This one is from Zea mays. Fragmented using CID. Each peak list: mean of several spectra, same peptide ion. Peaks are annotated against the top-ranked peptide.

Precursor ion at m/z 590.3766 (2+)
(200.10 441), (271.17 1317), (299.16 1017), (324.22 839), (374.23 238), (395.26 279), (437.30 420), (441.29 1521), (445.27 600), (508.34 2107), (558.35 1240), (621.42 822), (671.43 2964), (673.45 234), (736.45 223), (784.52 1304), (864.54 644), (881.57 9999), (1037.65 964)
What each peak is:
- 374.23: y3 +INK
- 445.27: y4 +A
- 558.35: y5 +I
- 671.43: y6 +I
- 784.52: y7 +I
- 881.57: y8 +P
- 441.29: y8++
- 1037.65: y10 +GV
- 200.10: b3 +AAG
- 299.16: b4 +V
- 864.54: y8-NH3
- 271.17: a4
- 324.22: internal PII
- 437.30: internal PIII
- 508.34: internal PIIIA
- 621.42: internal PIIIAI
Proposed peptides:
* AAGVPIIIAINK (confident)
Modifications: none
Matched intensity: 97%
Backbone bonds with an ion: 8 of 11
Residues the ladder does not order: I10-K12